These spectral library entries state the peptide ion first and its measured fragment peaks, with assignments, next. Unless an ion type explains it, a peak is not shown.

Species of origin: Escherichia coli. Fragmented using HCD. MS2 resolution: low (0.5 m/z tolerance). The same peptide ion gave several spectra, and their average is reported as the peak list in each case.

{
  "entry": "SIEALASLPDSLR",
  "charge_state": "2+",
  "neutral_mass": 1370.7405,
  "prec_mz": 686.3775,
  "productMz": [587.3, 700.4, 785.4, 787.4, 858.4, 859.5, 971.5, 972.6, 1042.6, 1043.6, 1153.6, 1171.7],
  "intensity": [59.0, 20.7, 9.2, 73.7, 100.0, 16.3, 38.8, 7.0, 32.0, 6.9, 5.0, 24.5],
  "annotation": ["y5", "y6", "b8", "y7", "y8", "y8 isotope", "y9", "y9 isotope", "y10", "y10 isotope", "y11-H2O", "y11"]
}
ID confidence: 99%

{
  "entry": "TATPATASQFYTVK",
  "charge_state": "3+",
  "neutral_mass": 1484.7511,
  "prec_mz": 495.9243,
  "productMz": [173.1, 246.1, 347.2, 424.2, 463.5, 510.4, 596.3, 614.5, 639.4, 657.5, 1026.5, 1044.6],
  "intensity": [71.0, 34.6, 40.7, 21.3, 18.4, 49.3, 23.2, 17.2, 15.3, 100.0, 12.8, 20.1],
  "annotation": ["b2", "y2", "y3", "b5-H2O", "y8-H2O 2+", "y4", "b7-H2O", "b7", "y5-H2O", "y5 or y12 2+", "y9-H2O", "y9"]
}
ID confidence: 99%